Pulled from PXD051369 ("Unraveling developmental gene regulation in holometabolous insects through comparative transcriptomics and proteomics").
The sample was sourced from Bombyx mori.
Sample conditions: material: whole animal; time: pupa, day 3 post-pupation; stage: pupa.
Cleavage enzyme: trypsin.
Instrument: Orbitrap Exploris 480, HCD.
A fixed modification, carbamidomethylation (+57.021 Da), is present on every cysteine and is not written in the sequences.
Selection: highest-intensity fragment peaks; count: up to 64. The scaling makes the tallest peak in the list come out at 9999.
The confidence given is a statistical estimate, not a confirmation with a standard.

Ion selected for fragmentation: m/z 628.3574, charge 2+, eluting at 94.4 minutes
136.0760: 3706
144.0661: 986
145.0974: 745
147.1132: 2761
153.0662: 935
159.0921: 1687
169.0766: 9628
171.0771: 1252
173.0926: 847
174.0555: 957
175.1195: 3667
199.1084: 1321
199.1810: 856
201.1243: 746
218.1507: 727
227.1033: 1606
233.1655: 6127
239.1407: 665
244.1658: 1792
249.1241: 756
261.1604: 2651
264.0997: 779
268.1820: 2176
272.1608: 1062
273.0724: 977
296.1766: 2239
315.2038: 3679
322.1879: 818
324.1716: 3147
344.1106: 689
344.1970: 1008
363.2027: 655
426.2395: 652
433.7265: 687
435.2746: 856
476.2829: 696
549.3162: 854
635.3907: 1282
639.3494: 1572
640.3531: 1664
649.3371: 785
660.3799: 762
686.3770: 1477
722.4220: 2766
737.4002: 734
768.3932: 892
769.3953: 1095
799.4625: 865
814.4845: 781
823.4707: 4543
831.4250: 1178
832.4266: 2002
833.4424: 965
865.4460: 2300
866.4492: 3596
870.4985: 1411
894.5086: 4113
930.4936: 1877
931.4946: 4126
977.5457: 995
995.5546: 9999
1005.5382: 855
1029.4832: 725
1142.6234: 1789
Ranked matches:
* IFTATSSIIFR (confidence 0.99)
Mods: none | Calculated mass: 1254.6972 Da | Cleavages seen: 9 of 10 | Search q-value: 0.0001 | Protein's organism: Bombyx mori | Neutral mass: 1254.700 Da
Labelled peaks: 995.5546 (y9+) | 233.1655 (a2+) | 823.4707 (y7+) | 894.5086 (y8+) | 175.1195 (y1+) | 722.4220 (y6+) | 261.1604 (b2+) | 1142.6234 (y10+) | 635.3907 (y5+) | 344.1970 (b3-H2O+) | 977.5457 (y9-H2O+) | 435.2746 (y3+) | 322.1879 (y2+)